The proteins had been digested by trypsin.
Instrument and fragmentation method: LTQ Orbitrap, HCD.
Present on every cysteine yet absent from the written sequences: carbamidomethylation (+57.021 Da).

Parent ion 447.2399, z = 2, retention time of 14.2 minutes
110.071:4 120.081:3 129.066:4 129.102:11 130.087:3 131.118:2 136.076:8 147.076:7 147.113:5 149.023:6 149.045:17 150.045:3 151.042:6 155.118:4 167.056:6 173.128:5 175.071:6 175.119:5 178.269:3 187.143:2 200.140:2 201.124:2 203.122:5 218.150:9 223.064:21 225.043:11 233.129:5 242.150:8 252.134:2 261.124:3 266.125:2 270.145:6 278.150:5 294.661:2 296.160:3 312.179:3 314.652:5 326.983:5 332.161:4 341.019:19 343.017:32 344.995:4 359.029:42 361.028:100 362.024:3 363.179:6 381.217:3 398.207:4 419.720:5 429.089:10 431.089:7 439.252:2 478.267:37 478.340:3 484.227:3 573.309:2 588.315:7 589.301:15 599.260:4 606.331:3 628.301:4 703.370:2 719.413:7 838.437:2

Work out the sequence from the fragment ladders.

Precursor record: m/z 447.2399 | charge 2+ | neutral mass 892.465 Da.

y-ion series, C-terminus onward, starting at 19.018 (water plus a proton):
y1 147.113: +128.095 = K
y2 218.150: +71.037 = A
y3 381.217: +163.067 = Y
y4 478.267: +97.050 = P
y5 606.331: +128.064 = Q
y6 719.413: +113.082 = L/I
From the final y ion to the whole peptide (MH+): 174.06 = tentatively S + S

These singly charged ions give only part of the sequence: <174.06>LQPYAK. I and L are not distinguished.

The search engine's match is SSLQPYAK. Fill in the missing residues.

Gap 174.06 -> SS (174.064)
The peptide's calculated mass is 892.465 Da.

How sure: 99%
Fragment ions: 129.102 (y1-H2O), 130.087 (y1-NH3), 136.076 (immonium Y), 147.076 (a2), 147.113 (y1), 175.071 (b2), 200.140 (y2-H2O), 201.124 (y2-NH3), 218.150 (y2), 270.145 (b3-H2O), 332.161 (int. PYA), 381.217 (y3), 398.207 (b4-H2O), 478.267 (y4), 589.301 (y5-NH3), 606.331 (y5), 719.413 (y6)